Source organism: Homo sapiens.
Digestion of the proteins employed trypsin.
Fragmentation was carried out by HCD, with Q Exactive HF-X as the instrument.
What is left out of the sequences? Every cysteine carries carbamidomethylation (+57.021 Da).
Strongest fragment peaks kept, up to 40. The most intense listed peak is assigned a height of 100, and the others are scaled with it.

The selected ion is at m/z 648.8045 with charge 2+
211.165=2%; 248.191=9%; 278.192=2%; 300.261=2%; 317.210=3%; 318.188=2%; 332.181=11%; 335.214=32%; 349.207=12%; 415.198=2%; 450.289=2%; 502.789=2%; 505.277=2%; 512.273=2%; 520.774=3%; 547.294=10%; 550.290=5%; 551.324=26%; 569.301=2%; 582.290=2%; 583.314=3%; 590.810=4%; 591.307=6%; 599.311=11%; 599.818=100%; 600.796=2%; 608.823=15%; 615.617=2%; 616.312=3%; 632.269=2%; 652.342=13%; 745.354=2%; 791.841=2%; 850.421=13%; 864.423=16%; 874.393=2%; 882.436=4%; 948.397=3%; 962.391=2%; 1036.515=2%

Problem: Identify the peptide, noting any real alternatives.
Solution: WR[+6.0201]PHS[+79.9663]PDGPR[+6.0201]
Confidence: very high, 99%
Runners-up: n/a

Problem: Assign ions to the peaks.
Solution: y(2) = 278.192; y(3) = 335.214; y(5) = 547.294; y(8) = 948.397; b(2) = 349.207; b(4) = 583.314; b(7) = 962.391; y(3)-NH3 = 318.188; y(6)-H3PO4 = 616.312; y(8)-H3PO4 = 850.421; b(2)-NH3 = 332.181; b(5)-H3PO4 = 652.342; b(7)-H3PO4 = 864.423; p-H3PO4²⁺ = 599.818